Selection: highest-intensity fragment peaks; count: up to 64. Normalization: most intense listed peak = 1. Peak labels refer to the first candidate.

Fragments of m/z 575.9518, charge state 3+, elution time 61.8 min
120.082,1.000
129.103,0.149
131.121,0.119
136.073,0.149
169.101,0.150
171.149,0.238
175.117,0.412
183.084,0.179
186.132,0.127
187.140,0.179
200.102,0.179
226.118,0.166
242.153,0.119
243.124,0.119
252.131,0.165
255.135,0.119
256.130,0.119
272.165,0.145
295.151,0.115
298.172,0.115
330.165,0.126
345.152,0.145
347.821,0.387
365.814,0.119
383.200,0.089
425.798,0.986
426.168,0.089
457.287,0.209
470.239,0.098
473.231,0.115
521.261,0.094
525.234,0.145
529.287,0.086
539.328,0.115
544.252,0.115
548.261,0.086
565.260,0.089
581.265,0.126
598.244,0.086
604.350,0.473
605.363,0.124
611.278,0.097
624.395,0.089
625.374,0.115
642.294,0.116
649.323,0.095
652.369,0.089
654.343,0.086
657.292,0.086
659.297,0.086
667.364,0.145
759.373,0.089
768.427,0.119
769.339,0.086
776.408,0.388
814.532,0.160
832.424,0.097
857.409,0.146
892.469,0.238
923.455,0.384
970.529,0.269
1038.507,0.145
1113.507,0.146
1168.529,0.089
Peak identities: 175.117 (y1 +R) | 457.287 (y4 +GKP) | 604.350 (y5 +F) | 776.408 (y7 +GD) | 923.455 (y8 +F) | 1038.507 (y9 +D) | 548.261 (y10^2 +G) | 242.153 (b2 +LQ) | 759.373 (y7-NH3) | 120.082 (immonium F)
Top hit: LQQGGFGDFGDFGKPR
Reliability: confident, 99%
Mods: none
Calculated monoisotopic mass: 1724.8271 Da
Precursor mass error: +3.8 ppm
Share of listed intensity explained: 29%
Protein match: Uncharacterized protein (Cgl1009, Q8NRN9)
Protein positions: 407-422
Protein's organism: Corynebacterium glutamicum
Neutral mass: 1724.834 Da
Stretches of unproven order: L1-Q2, Q3-F6, G10-D11, G13-P15

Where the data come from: Material from Corynebacterium glutamicum ATCC 13032 was analysed. Recorded for this sample: strain: ATCC 13032; genotype: wild type; material: cells; medium: glucose minimal medium; time: late exponential phase; treatment: regular iron; dose: 36 µM iron. Proteolysis was carried out with trypsin. Spectra from TripleTOF 6600.